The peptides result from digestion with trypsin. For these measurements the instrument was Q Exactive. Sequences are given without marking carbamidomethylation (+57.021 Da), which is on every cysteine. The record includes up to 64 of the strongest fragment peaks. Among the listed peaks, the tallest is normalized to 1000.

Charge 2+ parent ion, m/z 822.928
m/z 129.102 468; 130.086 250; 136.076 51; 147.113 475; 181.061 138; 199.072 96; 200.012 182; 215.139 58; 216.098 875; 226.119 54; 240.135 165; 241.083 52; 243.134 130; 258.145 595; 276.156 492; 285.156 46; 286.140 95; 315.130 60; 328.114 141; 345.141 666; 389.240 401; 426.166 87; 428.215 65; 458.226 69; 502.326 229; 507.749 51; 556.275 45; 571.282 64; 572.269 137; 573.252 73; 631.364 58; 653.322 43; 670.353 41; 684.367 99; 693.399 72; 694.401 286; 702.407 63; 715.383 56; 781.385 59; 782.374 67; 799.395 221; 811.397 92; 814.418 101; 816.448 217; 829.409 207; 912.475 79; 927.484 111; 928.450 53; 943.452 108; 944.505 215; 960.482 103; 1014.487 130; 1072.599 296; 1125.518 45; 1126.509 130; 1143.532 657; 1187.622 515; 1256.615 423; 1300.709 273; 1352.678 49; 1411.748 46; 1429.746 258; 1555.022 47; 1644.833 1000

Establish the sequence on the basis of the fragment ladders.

The precursor ion at m/z 822.928 carries charge 2+, so its neutral mass is 1643.841 Da.

Take water plus a proton (19.018) as the start and read the y series from the C-terminus:
y1 147.113: +128.095 = K
y2 276.156: +129.043 = E
y3 389.240: +113.084 = L/I
y4 502.326: +113.086 = L/I
y5 631.364: +129.038 = E
y6 702.407: +71.043 = A
y7 816.448: +114.041 = N
y8 944.505: +128.057 = Q
y9 1072.599: +128.094 = K
y10 1187.622: +115.023 = D
y11 1300.709: +113.087 = L/I
y12 1429.746: +129.037 = E
The last y ion falls 215.10 short of MH+, which corresponds to a gap, perhaps N + T, or Q + S

b series from the N-terminal end, starting value H+ (1.007):
b2 216.098: +215.091 = a gap, perhaps N + T, or Q + S
b3 345.141: +129.043 = E
b4 458.226: +113.085 = L/I
b5 573.252: +115.026 = D
b7 829.409: +256.157 = a gap, perhaps K + Q
b8 943.452: +114.043 = N
b9 1014.487: +71.035 = A
b10 1143.532: +129.045 = E
b11 1256.615: +113.083 = L/I
What is left from the last b ion to MH+ less water: 370.22 = unidentified residues

So far the sequence reads [gap 215.091]ELDKQNAELLEK, with masses in place of the unread parts. L is written for L/I.

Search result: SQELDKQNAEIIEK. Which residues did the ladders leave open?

- SQ: calculated 215.091, observed 215.091
Calculated mass 1643.837 Da; observed 1643.841 Da.

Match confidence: confident
Peak annotations: {"y1-H2O": 129.102, "y1-NH3": 130.086, "y1": 147.113, "b2-NH3": 199.072, "int(EL-CO)": 215.139, "b2": 216.098, "int(EL)": 243.134, "y2-H2O": 258.145, "y2": 276.156, "int(NAE)": 315.130, "b3-NH3": 328.114, "b3": 345.141, "y3": 389.240, "int(NAEI)": 428.215, "b4": 458.226, "y4": 502.326, "b9²⁺": 507.749, "b10²⁺": 572.269, "b5": 573.252, "y5": 631.364, "y6": 702.407, "y12²⁺": 715.383, "b7-H2O": 811.397, "precursor-NH3²⁺": 814.418, "y7": 816.448, "b7": 829.409, "y8-NH3": 927.484, "b8": 943.452, "y8": 944.505, "b9": 1014.487, "y9": 1072.599, "b10-H2O": 1125.518, "b10-NH3": 1126.509, "b10": 1143.532, "y10": 1187.622, "b11": 1256.615, "y11": 1300.709, "b12-NH3": 1352.678, "y12-H2O": 1411.748, "y12": 1429.746}